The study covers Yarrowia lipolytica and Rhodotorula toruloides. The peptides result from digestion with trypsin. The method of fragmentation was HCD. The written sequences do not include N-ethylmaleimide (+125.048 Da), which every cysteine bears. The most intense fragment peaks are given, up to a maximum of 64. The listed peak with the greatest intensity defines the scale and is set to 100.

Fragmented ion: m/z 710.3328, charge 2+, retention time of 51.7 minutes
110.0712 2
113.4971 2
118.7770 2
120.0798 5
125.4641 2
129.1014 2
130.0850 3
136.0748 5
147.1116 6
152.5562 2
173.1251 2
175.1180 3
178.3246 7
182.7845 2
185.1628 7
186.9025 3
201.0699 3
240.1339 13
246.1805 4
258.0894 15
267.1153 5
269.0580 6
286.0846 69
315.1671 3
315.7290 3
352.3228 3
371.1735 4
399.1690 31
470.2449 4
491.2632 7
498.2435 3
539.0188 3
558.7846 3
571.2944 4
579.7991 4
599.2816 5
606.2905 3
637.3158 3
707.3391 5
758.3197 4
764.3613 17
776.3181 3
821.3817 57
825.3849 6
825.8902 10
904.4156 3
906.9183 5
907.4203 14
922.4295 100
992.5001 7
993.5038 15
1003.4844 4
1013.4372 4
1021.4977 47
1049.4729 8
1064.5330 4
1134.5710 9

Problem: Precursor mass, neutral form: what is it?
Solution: 1418.651 Da, the result of (m/z minus 1.00728) times 2.

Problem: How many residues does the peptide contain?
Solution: Residue count: 13.

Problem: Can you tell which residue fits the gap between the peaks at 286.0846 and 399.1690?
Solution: Here the gap is 113.0844, a match for leucine or isoleucine (L/I) with its residue mass of 113.0841.

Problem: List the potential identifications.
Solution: GCIVTGGTDNMVK
Conf.: firm

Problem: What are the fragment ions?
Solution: 147.11 -> y1, 246.18 -> y2, 491.26 -> y4, 606.29 -> y5, 707.34 -> y6, 764.36 -> y7, 821.38 -> y8, 922.43 -> y9, 1021.50 -> y10, 1134.57 -> y11, 286.08 -> b2, 399.17 -> b3, 599.28 -> b5, 129.10 -> y1-H2O, 130.09 -> y1-NH3, 904.42 -> y9-H2O, 1003.48 -> y10-H2O, 558.78 -> y11-H2O^2+, 258.09 -> a2, 371.17 -> a3, 315.17 -> internal VTGG